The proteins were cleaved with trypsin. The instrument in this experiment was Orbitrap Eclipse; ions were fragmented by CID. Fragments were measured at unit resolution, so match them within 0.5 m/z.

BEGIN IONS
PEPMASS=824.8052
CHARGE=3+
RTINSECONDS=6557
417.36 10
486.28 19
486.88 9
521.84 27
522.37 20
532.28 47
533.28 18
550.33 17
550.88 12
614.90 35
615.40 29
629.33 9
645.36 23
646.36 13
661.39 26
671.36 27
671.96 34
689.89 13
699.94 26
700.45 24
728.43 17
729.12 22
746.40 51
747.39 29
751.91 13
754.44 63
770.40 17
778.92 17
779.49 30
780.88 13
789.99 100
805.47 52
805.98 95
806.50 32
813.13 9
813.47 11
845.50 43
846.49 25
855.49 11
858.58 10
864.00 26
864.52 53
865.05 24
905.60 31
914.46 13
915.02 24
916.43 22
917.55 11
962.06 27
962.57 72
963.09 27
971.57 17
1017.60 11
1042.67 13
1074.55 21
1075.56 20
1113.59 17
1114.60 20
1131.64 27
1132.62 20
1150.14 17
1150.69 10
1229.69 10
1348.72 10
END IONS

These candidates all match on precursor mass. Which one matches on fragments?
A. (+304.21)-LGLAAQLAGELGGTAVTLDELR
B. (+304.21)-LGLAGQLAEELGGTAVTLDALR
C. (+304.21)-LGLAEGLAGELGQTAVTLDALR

A: (+304.21)-LGLAAQLAGELGGTAVTLDELR. b and y ions with a match: 12 for A, 1 for B and 3 for C.

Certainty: 0.99
Annotation: y3 +ELR 417.36, y4 +D 532.28, y5 +L 645.36, y6 +T 746.40, y7 +V 845.50, y8 +A 916.43, y9 +T 1017.60, y10 +G 1074.55, y11 +G 1131.64, b6 858.58, b7 +L 971.57, b8 +A 1042.67, b11^2 +GEL 671.36, b12^2 +G 699.94, b14^2 +GT 778.92, b16^2 +AV 864.00, b17^2 +T 914.46, b15-H2O^2 805.47, b17-H2O^2 905.60, b13^2 or y6-H2O 728.43, y4 iso1 533.28, y6 iso1 747.39, y7 iso1 846.49, y8 iso1 917.55, y11 iso1 1132.62